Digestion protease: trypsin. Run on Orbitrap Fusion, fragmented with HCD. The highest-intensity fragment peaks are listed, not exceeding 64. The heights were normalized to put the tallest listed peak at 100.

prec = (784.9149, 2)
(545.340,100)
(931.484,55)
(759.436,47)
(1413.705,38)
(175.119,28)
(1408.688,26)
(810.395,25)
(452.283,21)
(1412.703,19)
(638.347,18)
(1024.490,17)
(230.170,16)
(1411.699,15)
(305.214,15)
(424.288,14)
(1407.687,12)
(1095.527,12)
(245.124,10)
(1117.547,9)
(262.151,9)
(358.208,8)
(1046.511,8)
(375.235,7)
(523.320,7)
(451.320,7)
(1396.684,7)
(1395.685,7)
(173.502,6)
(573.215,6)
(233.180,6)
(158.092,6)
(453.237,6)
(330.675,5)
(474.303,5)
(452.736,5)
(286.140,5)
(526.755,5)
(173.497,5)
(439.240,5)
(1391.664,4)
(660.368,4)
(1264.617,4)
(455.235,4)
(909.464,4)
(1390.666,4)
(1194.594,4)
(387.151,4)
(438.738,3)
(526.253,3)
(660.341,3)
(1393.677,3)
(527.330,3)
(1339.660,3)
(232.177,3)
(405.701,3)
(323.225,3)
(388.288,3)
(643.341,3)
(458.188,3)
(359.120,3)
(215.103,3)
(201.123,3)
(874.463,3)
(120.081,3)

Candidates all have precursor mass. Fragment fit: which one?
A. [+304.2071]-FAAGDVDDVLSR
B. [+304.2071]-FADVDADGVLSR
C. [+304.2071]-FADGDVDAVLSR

Answer: C
Matched ions (b and y): 10 for A, 12 for B and 19 for C.

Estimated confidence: 0.99
Peak annotations: 175.12: y1, 262.15: y2, 375.24: y3, 474.30: y4, 545.34: y5, 660.37: y6, 759.44: y7, 874.46: y8, 931.48: y9, 1046.51: y10, 1117.55: y11, 452.28: b1, 523.32: b2, 638.35: b3, 810.40: b5, 909.46: b6, 1024.49: b7, 1095.53: b8, 1194.59: b9, 158.09: y1-NH3, 245.12: y2-NH3, 358.21: y3-NH3, 527.33: y5-H2O, 643.34: y6-NH3, 424.29: a1, 201.12: LS internal, 215.10: DV internal, 286.14: VDA internal, 359.12: ADGD internal, 387.15: DGDV internal, 120.08: Imm-F, 305.21: intact tag